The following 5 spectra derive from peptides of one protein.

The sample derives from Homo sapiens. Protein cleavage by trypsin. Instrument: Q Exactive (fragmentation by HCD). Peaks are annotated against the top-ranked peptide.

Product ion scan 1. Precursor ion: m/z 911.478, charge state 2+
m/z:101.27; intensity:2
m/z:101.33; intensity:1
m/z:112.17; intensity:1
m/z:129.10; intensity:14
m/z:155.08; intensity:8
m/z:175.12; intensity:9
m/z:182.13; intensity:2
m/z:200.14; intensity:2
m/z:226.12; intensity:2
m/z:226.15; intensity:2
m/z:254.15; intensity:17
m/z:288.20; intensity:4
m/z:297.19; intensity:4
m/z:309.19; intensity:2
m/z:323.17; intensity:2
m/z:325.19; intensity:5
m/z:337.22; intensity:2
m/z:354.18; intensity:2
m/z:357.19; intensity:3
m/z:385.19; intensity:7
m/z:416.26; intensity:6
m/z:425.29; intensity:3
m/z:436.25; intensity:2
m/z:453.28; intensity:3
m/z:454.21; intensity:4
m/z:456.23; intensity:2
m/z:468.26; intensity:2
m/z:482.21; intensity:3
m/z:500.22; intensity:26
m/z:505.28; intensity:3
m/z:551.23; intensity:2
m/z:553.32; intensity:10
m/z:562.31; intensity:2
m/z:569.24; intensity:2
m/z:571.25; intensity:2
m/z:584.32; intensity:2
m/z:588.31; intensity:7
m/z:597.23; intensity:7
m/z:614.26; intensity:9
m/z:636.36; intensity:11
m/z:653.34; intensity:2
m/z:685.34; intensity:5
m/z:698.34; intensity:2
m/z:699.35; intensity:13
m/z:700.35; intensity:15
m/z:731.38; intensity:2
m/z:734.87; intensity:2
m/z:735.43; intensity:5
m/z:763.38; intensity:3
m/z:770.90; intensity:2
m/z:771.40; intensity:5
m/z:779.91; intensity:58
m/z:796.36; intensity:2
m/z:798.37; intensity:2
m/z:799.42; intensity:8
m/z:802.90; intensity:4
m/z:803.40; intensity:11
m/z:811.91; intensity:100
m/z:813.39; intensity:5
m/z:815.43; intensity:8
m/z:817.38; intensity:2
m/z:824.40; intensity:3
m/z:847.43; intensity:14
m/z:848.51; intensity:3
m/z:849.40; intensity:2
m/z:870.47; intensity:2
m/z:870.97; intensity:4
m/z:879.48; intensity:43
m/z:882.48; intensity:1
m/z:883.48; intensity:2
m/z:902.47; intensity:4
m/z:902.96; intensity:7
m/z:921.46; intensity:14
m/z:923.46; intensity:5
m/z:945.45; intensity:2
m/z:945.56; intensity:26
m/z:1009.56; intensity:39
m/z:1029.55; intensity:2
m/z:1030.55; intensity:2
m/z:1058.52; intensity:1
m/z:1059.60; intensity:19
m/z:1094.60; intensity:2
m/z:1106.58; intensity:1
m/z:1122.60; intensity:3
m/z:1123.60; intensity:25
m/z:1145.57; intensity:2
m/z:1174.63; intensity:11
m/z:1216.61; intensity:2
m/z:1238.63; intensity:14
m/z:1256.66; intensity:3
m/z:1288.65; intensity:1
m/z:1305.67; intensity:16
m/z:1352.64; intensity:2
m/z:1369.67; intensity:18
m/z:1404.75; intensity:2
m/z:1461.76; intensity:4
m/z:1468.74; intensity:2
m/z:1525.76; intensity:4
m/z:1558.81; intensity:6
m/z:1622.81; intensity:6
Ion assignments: 175.12 y1; 288.20 y2; 416.26 y3; 553.32 y4; 700.35 y5; 799.42 y6; 1009.56 y8; 505.28 y8++; 1123.60 y9; 562.31 y9++; 1238.63 y10; 1369.67 y11; 685.34 y11++; 1468.74 y12; 734.87 y12++; 1525.76 y13; 763.38 y13++; 1622.81 y14; 811.91 y14++; 847.43 y15++; 200.14 b2; 297.19 b3; 453.28 b5; 584.32 b6; 699.35 b7; 813.39 b8; 1122.60 b11; 636.36 y5-CH4SO; 735.43 y6-CH4SO; 848.51 y7-CH4SO; 945.56 y8-CH4SO; 1059.60 y9-CH4SO; 1106.58 y9-NH3; 1174.63 y10-CH4SO; 1305.67 y11-CH4SO; 1352.64 y11-NH3; 653.34 y11-CH4SO++; 1404.75 y12-CH4SO; 1461.76 y13-CH4SO; 731.38 y13-CH4SO++; 1558.81 y14-CH4SO; 779.91 y14-CH4SO++; 802.90 y14-H2O++; 803.40 y14-NH3++; 815.43 y15-CH4SO++; 182.13 b2-H2O; 436.25 b5-NH3; 796.36 b8-NH3; 425.29 a5; 1094.60 a11; 879.48 p-CH4SO++; 902.47 p-H2O++; 902.96 p-NH3++; 155.08 internal PG; 226.12 internal APG; 254.15 internal PGV; 325.19 internal NPL; 385.19 internal PGVM; 500.22 internal PGVMD; 614.26 internal PGVMDN
Ranked matches:
  KAPGVMDNPLVM[+15.9949]HQLR [0.99]

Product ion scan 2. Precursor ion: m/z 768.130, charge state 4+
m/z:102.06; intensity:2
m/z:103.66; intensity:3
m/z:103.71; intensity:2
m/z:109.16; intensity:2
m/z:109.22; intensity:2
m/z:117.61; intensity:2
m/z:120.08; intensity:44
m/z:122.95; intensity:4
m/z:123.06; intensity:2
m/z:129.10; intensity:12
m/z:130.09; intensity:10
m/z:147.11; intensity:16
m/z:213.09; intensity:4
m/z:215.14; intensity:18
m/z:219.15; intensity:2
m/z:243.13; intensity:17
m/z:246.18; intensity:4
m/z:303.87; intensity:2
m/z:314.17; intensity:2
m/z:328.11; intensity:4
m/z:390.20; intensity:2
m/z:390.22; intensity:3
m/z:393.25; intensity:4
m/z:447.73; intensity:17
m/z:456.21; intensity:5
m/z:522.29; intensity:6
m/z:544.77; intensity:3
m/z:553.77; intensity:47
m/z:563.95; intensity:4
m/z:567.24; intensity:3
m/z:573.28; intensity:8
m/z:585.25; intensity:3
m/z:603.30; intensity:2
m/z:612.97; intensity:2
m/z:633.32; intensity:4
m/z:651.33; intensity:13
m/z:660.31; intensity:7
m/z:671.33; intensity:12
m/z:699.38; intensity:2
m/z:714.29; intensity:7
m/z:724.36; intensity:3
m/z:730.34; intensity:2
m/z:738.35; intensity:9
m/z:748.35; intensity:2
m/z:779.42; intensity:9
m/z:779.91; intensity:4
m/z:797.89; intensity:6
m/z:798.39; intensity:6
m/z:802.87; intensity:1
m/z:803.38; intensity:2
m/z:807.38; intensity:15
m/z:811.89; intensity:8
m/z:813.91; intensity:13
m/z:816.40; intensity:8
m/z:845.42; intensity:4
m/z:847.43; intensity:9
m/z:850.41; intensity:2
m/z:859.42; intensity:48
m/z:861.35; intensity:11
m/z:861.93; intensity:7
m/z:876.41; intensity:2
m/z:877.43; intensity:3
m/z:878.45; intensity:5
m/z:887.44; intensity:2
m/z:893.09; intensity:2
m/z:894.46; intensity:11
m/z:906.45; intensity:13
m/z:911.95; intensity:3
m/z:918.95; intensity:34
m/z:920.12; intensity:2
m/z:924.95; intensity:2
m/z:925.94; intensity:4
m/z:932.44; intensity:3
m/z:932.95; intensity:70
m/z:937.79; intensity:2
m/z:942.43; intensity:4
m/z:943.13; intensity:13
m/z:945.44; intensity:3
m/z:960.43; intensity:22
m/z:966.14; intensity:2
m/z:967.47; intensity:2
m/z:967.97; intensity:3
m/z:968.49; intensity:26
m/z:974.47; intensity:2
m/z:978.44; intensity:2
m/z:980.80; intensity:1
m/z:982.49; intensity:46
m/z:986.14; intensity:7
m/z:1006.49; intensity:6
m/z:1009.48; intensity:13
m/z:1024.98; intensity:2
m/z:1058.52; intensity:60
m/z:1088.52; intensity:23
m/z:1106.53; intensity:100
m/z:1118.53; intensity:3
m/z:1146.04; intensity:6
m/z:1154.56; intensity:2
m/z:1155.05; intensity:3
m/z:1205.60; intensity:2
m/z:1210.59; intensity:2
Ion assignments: 147.11 y1; 246.18 y2; 393.25 y3; 522.29 y4; 651.33 y5; 390.22 y6++; 894.46 y7; 447.73 y7++; 1009.48 y8; 1106.53 y9; 553.77 y9++; 1205.60 y10; 603.30 y10++; 1006.49 y16++; 671.33 y16+++; 943.13 y23+++; 986.14 y24+++; 243.13 b2; 314.17 b3; 699.38 b6; 1058.52 b9; 859.42 b14++; 573.28 b14+++; 932.95 b15++; 982.49 b16++; 1088.52 b18++; 1146.04 b19++; 893.09 b22+++; 129.10 y1-H2O; 130.09 y1-NH3; 633.32 y5-H2O; 877.43 y7-NH3; 544.77 y9-H2O++; 850.41 b14-H2O++; 215.14 a2; 213.09 internal PD; 328.11 internal PDD; 456.21 internal PDDK; 585.25 internal PDDKE; 714.29 internal PDDKEE; 102.06 imm E; 120.08 imm F
Ranked matches:
  LEAQTRPFDIRTEC[+57.0215]FVPDDKEEFVK [0.99]

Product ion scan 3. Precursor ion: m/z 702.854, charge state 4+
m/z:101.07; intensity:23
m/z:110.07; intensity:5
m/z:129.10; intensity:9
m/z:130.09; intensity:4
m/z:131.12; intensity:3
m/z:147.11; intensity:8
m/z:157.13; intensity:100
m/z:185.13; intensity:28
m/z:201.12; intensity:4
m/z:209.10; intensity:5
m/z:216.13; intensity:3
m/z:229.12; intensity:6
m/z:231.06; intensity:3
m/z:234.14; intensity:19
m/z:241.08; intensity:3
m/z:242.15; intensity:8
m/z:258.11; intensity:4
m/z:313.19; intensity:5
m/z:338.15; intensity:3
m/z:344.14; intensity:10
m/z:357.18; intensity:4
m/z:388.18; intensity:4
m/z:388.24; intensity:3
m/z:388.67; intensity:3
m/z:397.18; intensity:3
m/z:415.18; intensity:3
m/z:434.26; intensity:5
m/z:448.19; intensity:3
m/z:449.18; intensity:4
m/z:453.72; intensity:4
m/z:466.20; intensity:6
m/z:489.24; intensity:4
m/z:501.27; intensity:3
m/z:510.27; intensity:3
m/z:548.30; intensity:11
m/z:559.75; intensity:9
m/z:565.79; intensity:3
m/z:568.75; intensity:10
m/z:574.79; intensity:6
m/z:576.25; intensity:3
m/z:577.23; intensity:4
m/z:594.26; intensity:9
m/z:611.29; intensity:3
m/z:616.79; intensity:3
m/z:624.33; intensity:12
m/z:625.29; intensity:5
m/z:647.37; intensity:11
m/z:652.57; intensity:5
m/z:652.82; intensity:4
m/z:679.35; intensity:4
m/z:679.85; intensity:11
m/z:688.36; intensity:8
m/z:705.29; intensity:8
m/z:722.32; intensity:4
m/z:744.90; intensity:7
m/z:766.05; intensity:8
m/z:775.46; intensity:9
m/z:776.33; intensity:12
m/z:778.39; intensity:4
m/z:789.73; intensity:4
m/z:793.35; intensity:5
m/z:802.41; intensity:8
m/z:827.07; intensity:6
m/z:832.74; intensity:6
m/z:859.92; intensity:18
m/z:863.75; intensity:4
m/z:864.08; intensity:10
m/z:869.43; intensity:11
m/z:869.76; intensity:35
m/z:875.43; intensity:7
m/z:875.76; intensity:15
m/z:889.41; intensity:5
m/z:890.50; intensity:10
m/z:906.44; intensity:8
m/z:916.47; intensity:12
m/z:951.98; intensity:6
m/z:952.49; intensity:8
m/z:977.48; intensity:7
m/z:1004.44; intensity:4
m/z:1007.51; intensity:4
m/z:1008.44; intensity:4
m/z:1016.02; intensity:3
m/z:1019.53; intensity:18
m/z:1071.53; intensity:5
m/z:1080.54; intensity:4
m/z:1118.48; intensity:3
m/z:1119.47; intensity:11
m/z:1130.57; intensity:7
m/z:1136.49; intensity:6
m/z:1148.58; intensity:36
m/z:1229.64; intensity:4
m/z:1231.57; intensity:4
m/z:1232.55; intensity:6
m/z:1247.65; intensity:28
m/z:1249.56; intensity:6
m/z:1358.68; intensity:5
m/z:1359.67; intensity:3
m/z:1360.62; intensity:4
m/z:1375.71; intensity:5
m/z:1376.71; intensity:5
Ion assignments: 147.11 y1; 234.14 y2; 434.26 y4; 548.30 y5; 647.37 y6; 775.46 y7; 388.24 y7++; 890.50 y8; 1019.53 y9; 510.27 y9++; 1148.58 y10; 574.79 y10++; 1247.65 y11; 624.33 y11++; 1375.71 y12; 688.36 y12++; 744.90 y13++; 802.41 y14++; 859.92 y15++; 916.47 y16++; 951.98 y17++; 1016.02 y18++; 766.05 y20+++; 789.73 y21+++; 832.74 y22+++; 875.43 y23+++; 185.13 b2; 313.19 b3; 778.39 b7; 906.44 b8; 453.72 b8++; 977.48 b9; 489.24 b9++; 129.10 y1-H2O; 130.09 y1-NH3; 216.13 y2-H2O; 501.27 y9-H2O++; 1130.57 y10-H2O; 565.79 y10-H2O++; 1229.64 y11-H2O; 1358.68 y12-NH3; 679.35 y12-H2O++; 679.85 y12-NH3++; 1007.51 y18-NH3++; 1071.53 y19-NH3++; 889.41 b8-NH3; 157.13 a2; 201.12 internal SL; 209.10 internal AH; 229.12 internal LD; 231.06 internal DD; 242.15 internal LQ; 258.11 internal QE; 338.15 internal EAH; 344.14 internal LDD; 357.18 internal DLQ; 415.18 internal ALDD; 466.20 internal QEAH; 101.07 imm Q; 110.07 imm H; 875.76 y23+++ M+1; 952.49 y17++ M+1; 1376.71 y12 M+1
Ranked matches:
  ALQEAHQQALDDLQVEEDKVNSLSK [0.99]

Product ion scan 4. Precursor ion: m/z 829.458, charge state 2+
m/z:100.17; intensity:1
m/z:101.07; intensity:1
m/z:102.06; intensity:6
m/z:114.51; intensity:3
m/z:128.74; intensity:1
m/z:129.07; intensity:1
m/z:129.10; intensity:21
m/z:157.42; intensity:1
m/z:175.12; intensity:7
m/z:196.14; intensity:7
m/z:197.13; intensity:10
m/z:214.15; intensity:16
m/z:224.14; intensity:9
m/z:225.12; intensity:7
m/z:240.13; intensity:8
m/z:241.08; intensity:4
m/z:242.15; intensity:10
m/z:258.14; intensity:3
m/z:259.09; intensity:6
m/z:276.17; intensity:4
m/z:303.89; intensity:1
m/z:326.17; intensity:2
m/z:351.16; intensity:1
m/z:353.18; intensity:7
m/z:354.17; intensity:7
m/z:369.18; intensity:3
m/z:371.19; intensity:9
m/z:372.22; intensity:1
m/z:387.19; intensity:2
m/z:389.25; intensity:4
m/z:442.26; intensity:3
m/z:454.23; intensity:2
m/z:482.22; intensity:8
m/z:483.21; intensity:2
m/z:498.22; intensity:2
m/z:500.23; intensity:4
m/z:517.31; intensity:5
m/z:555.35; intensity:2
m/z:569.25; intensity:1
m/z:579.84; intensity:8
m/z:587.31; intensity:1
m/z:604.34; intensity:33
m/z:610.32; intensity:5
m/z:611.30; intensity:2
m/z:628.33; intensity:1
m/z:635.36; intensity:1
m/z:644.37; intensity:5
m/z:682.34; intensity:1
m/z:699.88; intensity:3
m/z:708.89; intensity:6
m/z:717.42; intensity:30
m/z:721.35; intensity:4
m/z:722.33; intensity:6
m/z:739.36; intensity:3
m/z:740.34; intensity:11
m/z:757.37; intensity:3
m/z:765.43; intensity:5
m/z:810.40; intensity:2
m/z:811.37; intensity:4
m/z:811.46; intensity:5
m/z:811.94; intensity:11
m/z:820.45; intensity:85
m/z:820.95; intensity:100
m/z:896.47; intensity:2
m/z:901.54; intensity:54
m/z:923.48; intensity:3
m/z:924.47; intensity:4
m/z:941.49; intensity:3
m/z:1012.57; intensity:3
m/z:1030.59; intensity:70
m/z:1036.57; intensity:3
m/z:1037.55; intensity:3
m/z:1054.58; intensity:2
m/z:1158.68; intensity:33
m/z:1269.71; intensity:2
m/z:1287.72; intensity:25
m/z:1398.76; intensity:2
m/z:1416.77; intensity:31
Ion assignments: 175.12 y1; 276.17 y2; 389.25 y3; 517.31 y4; 604.34 y5; 717.42 y6; 901.54 y8; 1030.59 y9; 1158.68 y10; 579.84 y10++; 1287.72 y11; 644.37 y11++; 1416.77 y12; 708.89 y12++; 765.43 y13++; 242.15 b2; 371.19 b3; 500.23 b4; 628.33 b5; 757.37 b6; 941.49 b8; 1054.58 b9; 372.22 y3-NH3; 587.31 y5-NH3; 1012.57 y9-H2O; 1269.71 y11-H2O; 635.36 y11-H2O++; 1398.76 y12-H2O; 699.88 y12-H2O++; 224.14 b2-H2O; 225.12 b2-NH3; 353.18 b3-H2O; 354.17 b3-NH3; 482.22 b4-H2O; 483.21 b4-NH3; 610.32 b5-H2O; 611.30 b5-NH3; 739.36 b6-H2O; 740.34 b6-NH3; 810.40 b7-H2O; 923.48 b8-H2O; 924.47 b8-NH3; 1036.57 b9-H2O; 1037.55 b9-NH3; 101.07 a1; 214.15 a2; 820.45 p-H2O++; 820.95 p-NH3++; 240.13 internal EK-H2O; 241.08 internal EE-H2O; 258.14 internal EK; 259.09 internal EE; 369.18 internal EEK-H2O; 387.19 internal EEK; 442.26 internal KEAL; 102.06 imm E
Ranked matches:
  QLEEKEALISQLTR [0.99]

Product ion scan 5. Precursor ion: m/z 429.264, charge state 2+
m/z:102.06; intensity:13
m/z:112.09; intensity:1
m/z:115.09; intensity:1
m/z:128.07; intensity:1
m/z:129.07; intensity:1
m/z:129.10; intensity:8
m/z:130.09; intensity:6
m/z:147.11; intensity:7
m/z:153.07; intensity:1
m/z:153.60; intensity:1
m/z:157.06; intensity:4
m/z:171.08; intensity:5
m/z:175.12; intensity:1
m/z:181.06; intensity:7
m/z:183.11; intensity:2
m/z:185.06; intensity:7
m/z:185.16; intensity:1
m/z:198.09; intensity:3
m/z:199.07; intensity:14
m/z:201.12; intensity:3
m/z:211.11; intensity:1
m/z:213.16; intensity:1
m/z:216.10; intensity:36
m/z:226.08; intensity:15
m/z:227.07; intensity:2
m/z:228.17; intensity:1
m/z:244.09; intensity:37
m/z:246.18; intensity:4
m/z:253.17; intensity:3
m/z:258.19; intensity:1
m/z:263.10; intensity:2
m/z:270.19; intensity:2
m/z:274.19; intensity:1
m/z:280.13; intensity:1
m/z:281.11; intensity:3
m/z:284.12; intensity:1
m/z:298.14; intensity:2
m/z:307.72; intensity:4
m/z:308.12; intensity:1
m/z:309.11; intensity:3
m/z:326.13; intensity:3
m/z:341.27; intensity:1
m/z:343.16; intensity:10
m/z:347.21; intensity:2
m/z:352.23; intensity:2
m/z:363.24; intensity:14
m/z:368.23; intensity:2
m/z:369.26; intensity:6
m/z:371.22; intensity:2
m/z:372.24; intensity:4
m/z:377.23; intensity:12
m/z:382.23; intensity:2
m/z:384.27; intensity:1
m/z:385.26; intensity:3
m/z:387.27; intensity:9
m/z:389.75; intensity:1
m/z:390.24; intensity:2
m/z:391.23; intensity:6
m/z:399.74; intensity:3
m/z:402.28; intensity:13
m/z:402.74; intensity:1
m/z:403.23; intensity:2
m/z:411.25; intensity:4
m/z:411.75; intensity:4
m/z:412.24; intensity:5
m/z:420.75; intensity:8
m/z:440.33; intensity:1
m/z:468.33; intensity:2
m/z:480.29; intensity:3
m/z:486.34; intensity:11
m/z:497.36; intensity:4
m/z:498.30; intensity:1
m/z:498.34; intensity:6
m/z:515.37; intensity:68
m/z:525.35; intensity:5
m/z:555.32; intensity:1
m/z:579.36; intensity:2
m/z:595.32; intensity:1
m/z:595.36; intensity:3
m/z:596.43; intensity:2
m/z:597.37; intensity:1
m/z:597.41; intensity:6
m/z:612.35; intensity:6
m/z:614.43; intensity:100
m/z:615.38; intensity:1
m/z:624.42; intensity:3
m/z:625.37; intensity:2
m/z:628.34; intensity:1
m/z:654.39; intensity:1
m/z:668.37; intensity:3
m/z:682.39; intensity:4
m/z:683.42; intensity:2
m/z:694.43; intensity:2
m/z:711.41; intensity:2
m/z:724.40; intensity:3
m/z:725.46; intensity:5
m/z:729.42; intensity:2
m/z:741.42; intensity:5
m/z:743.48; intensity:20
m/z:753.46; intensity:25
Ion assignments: 147.11 y1; 246.18 y2; 402.28 y3; 515.37 y4; 258.19 y4++; 614.43 y5; 307.72 y5++; 743.48 y6; 372.24 y6++; 244.09 b2; 343.16 b3; 612.35 b5; 711.41 b6; 129.10 y1-H2O; 130.09 y1-NH3; 228.17 y2-H2O; 384.27 y3-H2O; 385.26 y3-NH3; 497.36 y4-H2O; 498.34 y4-NH3; 597.41 y5-NH3; 725.46 y6-H2O; 363.24 y6-H2O++; 226.08 b2-H2O; 227.07 b2-NH3; 326.13 b3-NH3; 595.32 b5-NH3; 347.21 b6-H2O++; 216.10 a2; 683.42 a6; 420.75 p-NH3++; 185.16 internal VL-CO; 213.16 internal VL; 270.19 internal LR; 369.26 internal VLR; 468.33 internal VLRV; 498.30 internal EVLR; 102.06 imm E; 112.09 imm R-NH3
Ranked matches:
  NEVLRVK [0.99]

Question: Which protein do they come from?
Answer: Myosin-6 (MYH6, P13533).